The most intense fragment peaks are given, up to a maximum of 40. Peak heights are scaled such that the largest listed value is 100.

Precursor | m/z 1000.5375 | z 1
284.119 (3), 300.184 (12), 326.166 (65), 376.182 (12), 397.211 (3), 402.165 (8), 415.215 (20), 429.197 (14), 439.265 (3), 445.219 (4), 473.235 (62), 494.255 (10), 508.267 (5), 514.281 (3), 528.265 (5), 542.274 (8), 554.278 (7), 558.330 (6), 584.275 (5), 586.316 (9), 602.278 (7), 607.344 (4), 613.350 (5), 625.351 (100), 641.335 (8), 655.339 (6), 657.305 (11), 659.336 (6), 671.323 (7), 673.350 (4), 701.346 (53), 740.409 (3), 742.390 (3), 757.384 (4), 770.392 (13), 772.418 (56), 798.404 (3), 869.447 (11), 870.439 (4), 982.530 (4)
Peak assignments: 300.184: y3+ +PAL, 415.215: y4+ +D, 625.351: y6+ +PL, 772.418: y7+ +F, 376.182: b3+ +VEF, 473.235: b4+ +P, 586.316: b5+ +L, 701.346: b6+ +D, 798.404: b7+ +P, 869.447: b8+ +A, 397.211: y4-H2O+, 607.344: y6-H2O+, 558.330: a5+, 673.350: a6+, 770.392: a7+, 982.530: precursor-H2O+, 284.119: internal DPA, 326.166: internal PLD, 494.255: internal PLDPA, 870.439: b8+ M+1
Best hit: VEFPLDPAL
ID confidence: 99%
Monoisotopic mass: 999.5277 Da
Precursor mass error: +2.5 ppm
Matched intensity: 79%

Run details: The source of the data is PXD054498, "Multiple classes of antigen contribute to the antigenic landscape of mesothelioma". Species: Homo sapiens. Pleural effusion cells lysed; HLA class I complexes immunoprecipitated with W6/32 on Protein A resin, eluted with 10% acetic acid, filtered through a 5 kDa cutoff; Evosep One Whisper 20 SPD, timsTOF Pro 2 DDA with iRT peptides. Conditions of this sample: material: pleural effusion cells; clinical group: epithelioid malignant pleural mesothelioma; extract: HLA class I peptides (W6/32 immunoprecipitation). No protease digestion was performed before the peptides were measured. Mass spectrometer used: Bruker Daltonics timsTOF series.